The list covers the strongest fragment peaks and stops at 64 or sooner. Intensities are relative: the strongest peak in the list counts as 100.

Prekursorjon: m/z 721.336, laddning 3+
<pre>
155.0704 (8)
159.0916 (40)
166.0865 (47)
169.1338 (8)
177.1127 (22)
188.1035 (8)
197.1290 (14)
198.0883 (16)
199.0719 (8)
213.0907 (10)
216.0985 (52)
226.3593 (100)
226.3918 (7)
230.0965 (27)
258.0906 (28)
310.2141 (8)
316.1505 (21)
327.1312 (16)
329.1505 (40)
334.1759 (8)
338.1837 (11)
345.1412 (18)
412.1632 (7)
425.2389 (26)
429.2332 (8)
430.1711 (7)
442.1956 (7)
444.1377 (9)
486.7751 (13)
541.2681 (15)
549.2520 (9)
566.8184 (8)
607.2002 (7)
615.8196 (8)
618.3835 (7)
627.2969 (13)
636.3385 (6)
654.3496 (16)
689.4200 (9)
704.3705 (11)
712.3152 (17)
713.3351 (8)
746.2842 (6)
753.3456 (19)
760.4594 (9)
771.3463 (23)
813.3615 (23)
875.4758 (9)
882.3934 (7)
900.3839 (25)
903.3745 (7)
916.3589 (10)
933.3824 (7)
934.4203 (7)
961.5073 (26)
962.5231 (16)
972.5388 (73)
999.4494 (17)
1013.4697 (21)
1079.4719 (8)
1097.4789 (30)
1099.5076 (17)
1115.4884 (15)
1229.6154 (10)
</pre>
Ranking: {"ENWC[+57.0215]TIEPC[+57.0215]PDAASLLASK": 0.90}
Mods: carbamidomethylation on C4 and carbamidomethylation on C9
Elemental formula: C92H144N24O32S2
Monoisotopic mass: 2160.9820 Da
Share of listed intensity explained: 26%
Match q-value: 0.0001
Source protein: A-kinase anchor protein 13 (AKAP13, Q12802)
Taxon: Homo sapiens
Neutral mass: 2160.986 Da
Order taken from the database: E1-W3, C4-E7, P8-C9, S14-K19
Identified fragments:
| m/z | ion |
|---|---|
| 618.3835 | y6 |
| 689.4200 | y7 |
| 760.4594 | y8 |
| 875.4758 | y9 |
| 972.5388 | y10 |
| 486.7751 | y10^2 |
| 1229.6154 | y12 |
| 430.1711 | b3 |
| 933.3824 | b7 |
| 429.2332 | y9-18^2 |
| 412.1632 | b3-18 |
| 916.3589 | b7-17 |
| 216.0985 | a2 |
| 345.1412 | int(DAAS) |
| 442.1956 | int(PDAAS) |
| 159.0916 | imm W |

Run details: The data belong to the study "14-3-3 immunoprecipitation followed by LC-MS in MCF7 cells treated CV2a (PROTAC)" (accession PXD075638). The sample was taken from Homo sapiens. Sample details: strain: MCF7; material: cells; extract: pan-14-3-3 immunoprecipitation. The protease used was trypsin. For these measurements the instrument was Orbitrap Exploris 480 and fragmentation was done by HCD.